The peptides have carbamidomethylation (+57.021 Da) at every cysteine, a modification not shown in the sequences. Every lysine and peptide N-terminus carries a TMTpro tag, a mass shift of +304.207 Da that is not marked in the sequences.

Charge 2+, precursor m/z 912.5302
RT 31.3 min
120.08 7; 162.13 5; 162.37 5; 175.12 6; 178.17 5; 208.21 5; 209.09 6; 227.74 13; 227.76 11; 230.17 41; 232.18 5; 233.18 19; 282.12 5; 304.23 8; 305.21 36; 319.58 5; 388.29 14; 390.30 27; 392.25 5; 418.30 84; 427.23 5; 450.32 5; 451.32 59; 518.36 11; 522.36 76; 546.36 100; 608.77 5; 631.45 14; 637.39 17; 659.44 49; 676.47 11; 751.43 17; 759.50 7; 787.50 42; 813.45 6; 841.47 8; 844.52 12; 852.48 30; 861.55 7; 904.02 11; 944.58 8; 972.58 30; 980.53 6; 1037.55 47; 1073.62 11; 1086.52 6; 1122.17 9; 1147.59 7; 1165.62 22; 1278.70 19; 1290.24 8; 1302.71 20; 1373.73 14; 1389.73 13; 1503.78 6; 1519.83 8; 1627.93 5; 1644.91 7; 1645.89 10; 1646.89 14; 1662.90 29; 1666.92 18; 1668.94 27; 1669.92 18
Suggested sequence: LQIQGQTNDAK
How sure: secure
PTMs: only the fixed ones
Calculated mass: 1823.0398 Da
From protein: Kidney mitochondrial carrier protein 1 (SLC25A30, Q5SVS4)
Taxon: Homo sapiens
Observed mass: 1823.046 Da
Order not shown by the fragments: none
Labelled peaks:
120.08 7 "?"; 162.13 5 "?"; 162.37 5 "?"; 175.12 6 "?"; 178.17 5 "?"; 208.21 5 "?"; 209.09 6 "?"; 227.74 13 "?"; 227.76 11 "?"; 230.17 41 "?"; 232.18 5 "?"; 233.18 19 "?"; 282.12 5 "?"; 304.23 8 "?"; 305.21 36 "intact tag"; 319.58 5 "?"; 388.29 14 "?"; 390.30 27 "a1"; 392.25 5 "?"; 418.30 84 "b1"; 427.23 5 "internal QIQG"; 450.32 5 "?"; 451.32 59 "y1"; 518.36 11 "a2"; 522.36 76 "y2"; 546.36 100 "b2"; 608.77 5 "?"; 631.45 14 "a3"; 637.39 17 "y3"; 659.44 49 "b3"; 676.47 11 "?"; 751.43 17 "y4"; 759.50 7 "a4"; 787.50 42 "b4"; 813.45 6 "?"; 841.47 8 "?"; 844.52 12 "b5"; 852.48 30 "y5"; 861.55 7 "?"; 904.02 11 "prec-NH3 2+"; 944.58 8 "a6"; 972.58 30 "b6"; 980.53 6 "y6"; 1037.55 47 "y7"; 1073.62 11 "b7"; 1086.52 6 "?"; 1122.17 9 "?"; 1147.59 7 "y8-H2O"; 1165.62 22 "y8"; 1278.70 19 "y9"; 1290.24 8 "?"; 1302.71 20 "b9"; 1373.73 14 "b10"; 1389.73 13 "y10-NH3"; 1503.78 6 "?"; 1519.83 8 "?"; 1627.93 5 "?"; 1644.91 7 "?"; 1645.89 10 "?"; 1646.89 14 "?"; 1662.90 29 "?"; 1666.92 18 "?"; 1668.94 27 "?"; 1669.92 18 "?"

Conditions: Organism of origin: Homo sapiens. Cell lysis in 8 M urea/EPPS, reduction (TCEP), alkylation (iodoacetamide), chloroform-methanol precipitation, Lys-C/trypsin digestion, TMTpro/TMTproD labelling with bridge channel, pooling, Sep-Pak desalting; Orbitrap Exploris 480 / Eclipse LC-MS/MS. Sample conditions: material: cells. Digestion protease: trypsin. The data were collected using HCD fragmentation.